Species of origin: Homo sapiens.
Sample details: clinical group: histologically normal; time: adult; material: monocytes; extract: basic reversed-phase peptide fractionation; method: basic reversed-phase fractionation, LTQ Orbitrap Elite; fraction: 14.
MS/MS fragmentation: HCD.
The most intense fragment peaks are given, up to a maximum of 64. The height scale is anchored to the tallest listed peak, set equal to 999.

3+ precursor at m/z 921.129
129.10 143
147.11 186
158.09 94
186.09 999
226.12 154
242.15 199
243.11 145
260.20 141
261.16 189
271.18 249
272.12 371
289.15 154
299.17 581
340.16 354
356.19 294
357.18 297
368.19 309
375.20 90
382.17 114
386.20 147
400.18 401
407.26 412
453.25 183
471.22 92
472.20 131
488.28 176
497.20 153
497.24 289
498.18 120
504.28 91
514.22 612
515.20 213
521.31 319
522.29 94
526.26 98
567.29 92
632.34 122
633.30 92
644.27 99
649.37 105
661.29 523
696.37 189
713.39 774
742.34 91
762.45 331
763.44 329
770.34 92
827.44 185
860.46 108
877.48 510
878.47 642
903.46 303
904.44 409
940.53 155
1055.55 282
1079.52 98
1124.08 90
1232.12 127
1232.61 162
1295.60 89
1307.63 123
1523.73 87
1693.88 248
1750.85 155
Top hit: [+43.0058]-AALSEISESHPNSNLLDLNPQNINK
Probability: 99%
Alternatives: none close
Formula: C116H189N35O43; Precursor neutral mass: 2760.365 Da; Order not shown by the fragments: A1-A2, I6-H10, P11-L16, P20-Q21, N22-I23
Fragment matches:
129.10 143 y1-18
147.11 186 y1
158.09 94 a2
186.09 999 b2
226.12 154 unknown
242.15 199 unknown
243.11 145 unknown
260.20 141 unknown
261.16 189 y2
271.18 249 a3
272.12 371 unknown
289.15 154 unknown
299.17 581 b3
340.16 354 internal-NPQ
356.19 294 internal-QNI
357.18 297 unknown
368.19 309 b4-18
375.20 90 unknown
382.17 114 unknown
386.20 147 b4
400.18 401 unknown
407.26 412 unknown
453.25 183 internal-LNPQ
471.22 92 unknown
472.20 131 unknown
488.28 176 y4
497.20 153 unknown
497.24 289 b5-18
498.18 120 unknown
504.28 91 unknown
514.22 612 unknown
515.20 213 unknown
521.31 319 unknown
522.29 94 unknown
526.26 98 internal-PNSNL
567.29 92 internal-PQNIN
632.34 122 unknown
633.30 92 unknown
644.27 99 unknown
649.37 105 unknown
661.29 523 unknown
696.37 189 y6-17
713.39 774 y6
742.34 91 unknown
762.45 331 unknown
763.44 329 unknown
770.34 92 unknown
827.44 185 y7
860.46 108 unknown
877.48 510 unknown
878.47 642 unknown
903.46 303 unknown
904.44 409 unknown
940.53 155 y8
1055.55 282 y9
1079.52 98 unknown
1124.08 90 y20^2
1232.12 127 unknown
1232.61 162 unknown
1295.60 89 unknown
1307.63 123 unknown
1523.73 87 unknown
1693.88 248 y15
1750.85 155 unknown